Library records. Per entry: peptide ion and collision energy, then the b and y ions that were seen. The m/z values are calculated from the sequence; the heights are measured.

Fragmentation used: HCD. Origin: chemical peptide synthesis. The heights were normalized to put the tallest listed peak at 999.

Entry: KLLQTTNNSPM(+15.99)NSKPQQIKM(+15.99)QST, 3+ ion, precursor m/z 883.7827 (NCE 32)
120.066 127 y1
207.098 123 y2
242.186 441 b2
335.156 232 y3
355.270 549 b3
457.259 78 b8^2+
482.192 340 y4
483.329 227 b4
500.775 188 b9^2+
538.774 180 y9^2+
584.377 220 b5
602.821 88 y10^2+
610.286 647 y5
685.424 139 b6
723.356 332 b13^2+
723.371 332 y6
799.467 193 b7
825.403 330 y14^2+
851.429 251 y7
899.959 125 b16^2+
913.510 372 b8
963.989 116 b17^2+
1000.542 665 b9
1020.531 313 b18^2+
1033.486 109 y18^2+
1076.541 999 y9
1084.010 183 y19^2+
1084.578 317 b19^2+

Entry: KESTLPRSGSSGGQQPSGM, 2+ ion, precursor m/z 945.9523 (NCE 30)
150.058 30 y1
207.080 28 y2
258.145 45 b2
294.112 127 y3
345.177 32 b3
391.165 999 y4
446.225 21 b4
519.223 67 y5
559.309 118 b5
622.815 11 b13^2+
656.361 9 b6
666.802 16 y14^2+
686.844 75 b14^2+
750.874 424 b15^2+
761.325 13 y8
799.400 83 b16^2+
812.462 26 b7
817.384 11 y17^2+
842.916 126 b17^2+
871.427 92 b18^2+
881.905 20 y18^2+
956.516 10 b9
1043.548 14 b10
1130.580 16 b11
1187.601 21 b12
1235.543 10 y13
1244.623 35 b13
1332.596 150 y14
1372.682 81 b14
1445.680 17 y15
1500.740 127 b15

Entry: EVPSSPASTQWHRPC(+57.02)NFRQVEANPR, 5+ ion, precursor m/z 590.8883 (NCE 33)
175.119 35 y1
229.118 189 b2
272.172 27 y2
457.252 70 y4
496.577 19 y12^3+
548.611 68 y13^3+
558.799 15 y9^2+
586.294 24 y5
594.297 340 y14^3+
654.304 17 b12^2+
656.324 539 y15^3+
685.363 17 y6
699.010 323 y16^3+
732.692 213 y17^3+
744.362 132 y12^2+
756.024 65 b19^3+
761.703 593 y18^3+
785.382 482 y19^3+
789.047 24 b20^3+
813.421 34 y7
817.733 999 y20^3+
846.744 497 y21^3+
875.754 573 y22^3+

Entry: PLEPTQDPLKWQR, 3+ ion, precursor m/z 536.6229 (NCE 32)
175.119 71 y1
211.144 384 b2
303.178 59 y2
340.187 185 b3
365.722 12 y5^2+
414.248 287 y6^2+
437.239 6 b4
471.761 27 y7^2+
489.257 206 y3
535.791 58 y8^2+
538.287 13 b5
586.315 139 y9^2+
617.352 173 y4
634.841 999 y10^2+
666.346 10 b6
699.362 186 y11^2+
730.436 58 y5
755.904 120 y12^2+
781.373 61 b7
827.489 400 y6
942.516 88 y7
991.509 5 b9
1070.574 41 y8
1171.622 36 y9
1268.675 32 y10